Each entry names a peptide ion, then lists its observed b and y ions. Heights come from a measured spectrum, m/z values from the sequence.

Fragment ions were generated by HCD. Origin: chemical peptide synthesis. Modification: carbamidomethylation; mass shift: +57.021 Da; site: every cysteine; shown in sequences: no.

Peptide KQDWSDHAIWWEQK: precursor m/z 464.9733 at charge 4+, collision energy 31
138.089|1% (y2++)
147.113|28% (y1)
257.161|24% (b2)
275.171|22% (y2)
279.637|1% (b4++)
295.650|7% (y4++)
372.188|14% (b3)
388.690|2% (y5++)
404.214|32% (y3)
449.196|72% (b7++)
484.715|100% (b8++)
541.257|35% (b9++)
549.280|1% (y8++)
558.267|3% (b4)
590.293|45% (y4)
634.296|11% (b10++)
650.309|8% (y10++)
727.336|8% (b11++)
760.326|17% (b6)
776.373|7% (y5)
791.857|2% (b12++)
889.457|1% (y6)
897.385|1% (b7)
968.422|12% (b8)
1081.506|8% (b9)
1267.585|2% (b10)
1453.665|1% (b11)

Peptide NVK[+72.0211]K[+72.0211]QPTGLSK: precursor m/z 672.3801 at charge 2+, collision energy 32
147.113|32% (y1)
214.119|39% (b2)
234.145|46% (y2)
253.153|3% (y5++)
347.229|6% (y3)
371.708|2% (b5++)
404.250|15% (y4)
414.235|73% (b3)
470.759|5% (b7++)
565.824|32% (y9++)
599.327|14% (b10++)
602.351|100% (y6)
614.351|13% (b4)
615.359|5% (y10++)
730.409|33% (y7)
930.525|48% (y8)
940.510|15% (b7)
997.531|5% (b8)
1130.642|55% (y9)

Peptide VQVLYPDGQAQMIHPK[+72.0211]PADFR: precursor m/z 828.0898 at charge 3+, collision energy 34
175.119|60% (y1)
228.134|100% (b2)
322.187|86% (y2)
327.203|63% (b3)
440.287|11% (b4)
605.304|27% (y5)
642.332|4% (y10++)
741.880|4% (y12++)
805.420|8% (y6)
834.420|18% (y14++)
891.933|9% (y15++)
902.473|85% (y7)
940.460|54% (y16++)
1021.991|13% (y17++)
1039.532|47% (y8)
1078.533|6% (y18++)
1128.068|6% (y19++)
1152.616|10% (y9)
1283.656|11% (y10)
1411.715|7% (y11)
1482.752|10% (y12)

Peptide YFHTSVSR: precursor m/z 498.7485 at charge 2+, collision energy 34
175.119|10% (y1)
262.151|3% (y2)
275.153|1% (y5++)
311.139|3% (b2)
343.683|77% (y6++)
361.219|4% (y3)
368.177|1% (b6++)
417.217|13% (y7++)
448.198|17% (b3)
448.251|37% (y4)
549.299|100% (y5)
636.278|1% (b5)
686.358|62% (y6)
735.346|1% (b6)
822.378|1% (b7)
833.426|7% (y7)

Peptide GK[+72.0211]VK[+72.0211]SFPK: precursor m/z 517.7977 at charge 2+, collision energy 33
147.113|9% (y1)
244.166|48% (y2)
258.145|62% (b2)
339.695|1% (y5++)
357.213|12% (b3)
389.229|5% (y6++)
391.234|13% (y3)
478.266|24% (y4)
489.287|8% (y7++)
557.329|2% (b4)
644.361|1% (b5)
678.382|56% (y5)
777.451|100% (y6)
791.430|1% (b6)
888.483|1% (b7)

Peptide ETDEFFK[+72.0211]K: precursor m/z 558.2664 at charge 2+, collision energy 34
147.113|40% (y1)
231.098|10% (b2)
321.186|2% (y4++)
346.124|4% (b3)
347.229|100% (y2)
475.167|1% (b4)
494.297|85% (y3)
641.366|69% (y4)
770.408|25% (y5)
885.435|41% (y6)
986.483|6% (y7)

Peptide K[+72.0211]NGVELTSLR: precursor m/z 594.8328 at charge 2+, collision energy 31
175.119|33% (y1)
295.187|1% (y5++)
315.166|45% (b2)
372.188|34% (b3)
375.235|19% (y3)
407.719|1% (b7++)
471.256|8% (b4)
476.283|29% (y4)
589.367|25% (y5)
600.299|4% (b5)
713.383|1% (b6)
718.409|80% (y6)
817.478|15% (y7)
874.499|100% (y8)
988.542|43% (y9)

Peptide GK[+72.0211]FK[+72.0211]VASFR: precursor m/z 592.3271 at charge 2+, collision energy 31
175.119|14% (y1)
258.145|81% (b2)
322.187|8% (y2)
390.224|4% (y6++)
405.213|21% (b3)
409.219|22% (y3)
463.758|7% (y7++)
480.257|55% (y4)
505.271|2% (b8++)
563.816|4% (y8++)
579.325|61% (y5)
605.329|6% (b4)
704.398|3% (b5)
775.435|1% (b6)
779.441|57% (y6)
862.467|1% (b7)
926.509|100% (y7)
1009.535|1% (b8)

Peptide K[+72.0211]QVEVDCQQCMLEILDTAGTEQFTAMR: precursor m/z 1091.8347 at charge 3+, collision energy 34
175.119|34% (y1)
306.159|10% (y2)
329.182|40% (b2)
377.189|12% (y6++)
377.197|12% (y3)
428.250|36% (b3)
478.244|15% (y4)
557.293|23% (b4)
625.313|14% (y5)
656.361|34% (b5)
753.371|27% (y6)
771.388|17% (b6)
882.414|18% (y7)
983.461|20% (y8)
1040.483|100% (y9)
1111.520|37% (y10)
1117.510|7% (b18++)
1212.568|38% (y11)
1327.595|49% (y12)
1440.679|32% (y13)
1553.763|12% (y14)
1682.805|7% (y15)
1795.890|4% (y16)

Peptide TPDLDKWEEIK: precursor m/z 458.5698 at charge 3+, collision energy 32
147.113|100% (y1)
195.123|3% (y3++)
199.108|6% (b2)
260.197|53% (y2)
314.135|2% (b3)
352.684|1% (y5++)
416.732|2% (y6++)
518.282|14% (y4)
530.787|3% (y8++)
542.246|3% (b5)
557.756|4% (b9++)
588.301|32% (y9++)
636.827|24% (y10++)
704.361|19% (y5)
832.456|1% (y6)
947.483|5% (y7)
985.463|1% (b8)

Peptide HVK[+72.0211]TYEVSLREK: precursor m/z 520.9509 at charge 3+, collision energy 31
147.113|37% (y1)
219.129|14% (b3++)
237.135|32% (b2)
269.653|7% (b4++)
273.174|2% (y4++)
316.690|23% (y5++)
351.184|5% (b5++)
366.224|17% (y6++)
415.706|7% (b6++)
430.745|2% (y7++)
432.257|13% (y3)
437.251|6% (b3)
465.240|1% (b7++)
508.756|1% (b8++)
538.298|41% (b4)
545.341|23% (y4)
562.801|3% (y9++)
632.373|100% (y5)
643.349|5% (b10++)
662.859|16% (y10++)
701.362|25% (b5)
712.393|3% (y11++)
731.441|62% (y6)
830.404|56% (b6)
860.484|27% (y7)
929.473|4% (b7)
1023.547|5% (y8)

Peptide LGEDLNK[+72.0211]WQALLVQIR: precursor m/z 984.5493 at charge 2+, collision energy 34
171.113|8% (b2)
175.119|26% (y1)
288.203|12% (y2)
300.155|6% (b3)
415.182|22% (b4)
416.262|32% (y3)
515.330|27% (y4)
528.266|4% (b5)
628.414|29% (y5)
642.309|6% (b6)
741.498|23% (y6)
812.535|50% (y7)
842.425|8% (b7)
940.594|68% (y8)
1028.505|4% (b8)
1126.673|100% (y9)
1156.563|3% (b9)
1227.600|3% (b10)
1326.789|39% (y10)
1440.832|35% (y11)
1553.916|4% (y12)
1668.943|3% (y13)

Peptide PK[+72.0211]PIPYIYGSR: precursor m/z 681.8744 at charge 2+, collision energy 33
175.119|6% (y1)
298.164|1% (y5++)
298.176|35% (b2)
319.172|1% (y3)
395.229|2% (b3)
428.222|3% (y7++)
482.236|2% (y4)
508.313|3% (b4)
595.320|2% (y5)
633.348|2% (y10++)
758.383|2% (y6)
855.436|32% (y7)
968.520|3% (y8)
1065.573|100% (y9)
1265.689|2% (y10)